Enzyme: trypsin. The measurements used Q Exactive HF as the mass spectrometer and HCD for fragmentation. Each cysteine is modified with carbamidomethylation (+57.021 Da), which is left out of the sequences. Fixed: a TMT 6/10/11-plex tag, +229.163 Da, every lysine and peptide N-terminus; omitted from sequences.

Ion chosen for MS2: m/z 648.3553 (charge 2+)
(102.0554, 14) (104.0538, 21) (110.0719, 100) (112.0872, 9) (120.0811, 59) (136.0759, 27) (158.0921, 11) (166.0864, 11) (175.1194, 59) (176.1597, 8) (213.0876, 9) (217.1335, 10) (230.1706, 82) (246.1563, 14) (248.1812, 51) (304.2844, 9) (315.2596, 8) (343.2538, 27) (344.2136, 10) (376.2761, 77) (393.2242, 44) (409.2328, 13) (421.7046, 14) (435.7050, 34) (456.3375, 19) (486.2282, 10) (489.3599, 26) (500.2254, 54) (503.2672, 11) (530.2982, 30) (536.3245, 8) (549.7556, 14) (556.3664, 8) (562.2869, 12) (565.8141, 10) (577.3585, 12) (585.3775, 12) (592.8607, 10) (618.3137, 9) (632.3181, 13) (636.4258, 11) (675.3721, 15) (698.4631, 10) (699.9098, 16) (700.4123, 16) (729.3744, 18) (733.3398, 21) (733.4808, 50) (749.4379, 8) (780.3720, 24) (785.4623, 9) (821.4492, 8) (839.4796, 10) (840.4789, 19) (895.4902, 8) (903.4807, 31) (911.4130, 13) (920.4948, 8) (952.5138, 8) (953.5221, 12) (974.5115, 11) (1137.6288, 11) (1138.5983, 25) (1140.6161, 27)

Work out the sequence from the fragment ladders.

Given a precursor m/z of 648.3553 and a charge of 2+, the neutral mass equals 1294.696 Da.

y series, read from the C-terminus, beginning at water plus a proton (19.018):
y1 175.1194: +156.1016 = R
y3 393.2242: +218.1048 = a gap that may be A + F (this step gives no order)
y 821.4492: +428.2250 = a gap (residues unknown)
From the last y ion to the whole peptide (MH+): 474.25 = a gap that may be M + N, after taking off the terminal +229.16 (this step gives no order)

Take a proton (1.007) as the start and read the b series from the N-terminus:
b1 344.2136: +343.2063 = N with the terminal +229.16
b3 562.2869: +218.0733 = a gap that may be A + M(+15.99), or M + S (this step gives no order)
b4 675.3721: +113.0852 = L/I
b6 903.4807: +228.1086 = a gap that may be D + L/I, or E + V, or M + P (this step gives no order)
b7 974.5115: +71.0308 = A
Delta mass, final b ion to full peptide (MH+ minus water): 303.18 = a gap that may be F + R (this step gives no order)

Between the cleavages of b 344.2136 and y 821.4492, by the precursor mass: 131.05 = M
Between the cleavages of b 562.2869 and y 821.4492, by the precursor mass: 87.03 = S
Between the cleavages of b 974.5115 and y 175.1194, by the precursor mass: 147.08 = F

So far the sequence reads NMSL(228.1086 Da)AFR, with masses in place of the unread parts. L stands for leucine or isoleucine, which have the same mass.

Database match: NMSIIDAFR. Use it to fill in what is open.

Gap 228.1086 -> ID (228.111)
The peptide's calculated mass is 1294.691 Da.

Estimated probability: 0.99
Peaks accounted for: 104.0538: imm M, 112.0872: imm R-NH3, 120.0811: imm F, 158.0921: y1-NH3, 175.1194: y1, 230.1706: whole tag, 344.2136: b1, 393.2242: y3, 562.2869: b3, 675.3721: b4, 821.4492: y7, 903.4807: b6, 974.5115: b7